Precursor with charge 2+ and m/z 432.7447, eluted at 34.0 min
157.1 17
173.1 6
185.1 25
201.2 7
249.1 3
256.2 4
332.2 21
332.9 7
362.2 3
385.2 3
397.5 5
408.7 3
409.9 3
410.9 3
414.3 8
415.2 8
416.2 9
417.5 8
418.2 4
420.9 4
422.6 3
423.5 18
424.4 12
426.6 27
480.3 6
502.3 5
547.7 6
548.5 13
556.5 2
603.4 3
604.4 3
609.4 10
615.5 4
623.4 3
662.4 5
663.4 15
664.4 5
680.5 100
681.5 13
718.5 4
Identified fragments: 480.3 [y4], 609.4 [y5], 680.5 [y6], 397.5 [y7 2+], 185.1 [b2], 256.2 [b3], 385.2 [b4], 718.5 [b7], 662.4 [y6-H2O], 663.4 [y6-NH3], 157.1 [a2], 414.3 [a5], 664.4 [y6-NH3 iso1], 681.5 [y6 iso1]
Putative peptide: ALAEGYLK (very high)
Modified residues: none
Theoretical neutral mass: 863.4753 Da
Precursor mass error: -0.5 ppm
Bonds covered: 5 of 7
Protein match: Solute carrier organic anion transporter family member 1C1 (Slco1c1, Q9ERB5)
Neutral mass: 863.475 Da
Stretches of unproven order: G5-L7

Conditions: Organism: Mus musculus. The sample: strain: C57BL/6; material: brain cortex. Digestion: trypsin. Peptides were fragmented with CID and the spectra were recorded on Orbitrap Fusion Lumos. Fragment masses are of low resolution, good to about 0.5 m/z.